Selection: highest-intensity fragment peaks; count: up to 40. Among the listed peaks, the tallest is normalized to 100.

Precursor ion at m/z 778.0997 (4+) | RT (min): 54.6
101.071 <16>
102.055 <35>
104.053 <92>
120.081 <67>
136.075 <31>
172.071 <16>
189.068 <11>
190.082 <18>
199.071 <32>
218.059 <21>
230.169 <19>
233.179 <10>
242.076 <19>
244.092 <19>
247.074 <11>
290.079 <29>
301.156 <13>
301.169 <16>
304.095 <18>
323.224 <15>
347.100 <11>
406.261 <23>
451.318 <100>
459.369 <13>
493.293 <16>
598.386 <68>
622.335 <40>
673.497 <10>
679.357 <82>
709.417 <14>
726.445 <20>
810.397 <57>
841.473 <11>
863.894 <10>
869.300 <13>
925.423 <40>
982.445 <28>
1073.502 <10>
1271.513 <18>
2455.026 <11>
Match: [TMTpro]-TSEGMDGC[Carbamidomethyl]ELMC[Carbamidomethyl]C[Carbamidomethyl]GRGYDQFK[TMTpro] (confident)
Calculated monoisotopic mass: 3108.3729 Da; Precursor error: -1.0 ppm; Bond coverage: 12 of 20; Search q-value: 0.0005; Protein's organism: Homo sapiens; Measured neutral mass: 3108.370 Da; Residues the ladder does not order: C8-E9, L10-Y17
Marked peaks: [(101.071, "imm(Q)"), (102.055, "imm(E)"), (104.053, "imm(M)"), (120.081, "imm(F)"), (136.075, "imm(Y)"), (189.068, "int(GM)"), (218.059, "int(GC[Carbamidomethyl])"), (244.092, "int(DQ)"), (247.074, "int(MD)"), (290.079, "int(C[Carbamidomethyl]E)"), (304.095, "int(GMD)"), (347.100, "int(GC[Carbamidomethyl]E)"), (406.261, "b1+"), (451.318, "y1+"), (493.293, "b2+"), (598.386, "y2+"), (622.335, "b3+"), (679.357, "b4+"), (709.417, "y3-NH3+"), (726.445, "y3+"), (810.397, "b5+"), (841.473, "y4+"), (925.423, "b6+"), (982.445, "b7+"), (1271.513, "b9+")]

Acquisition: Sample: Homo sapiens. The sample: run type: fraction series; extract: whole proteome (no phospho-enrichment); tmt channels: vehicle (DMSO) or ALK inhibitor (AL1), monoculture or coculture with fibroblasts, 4 replicates each; fraction: 11. Proteins were digested with trypsin. Spectra were acquired by HCD fragmentation; the instrument was Q Exactive.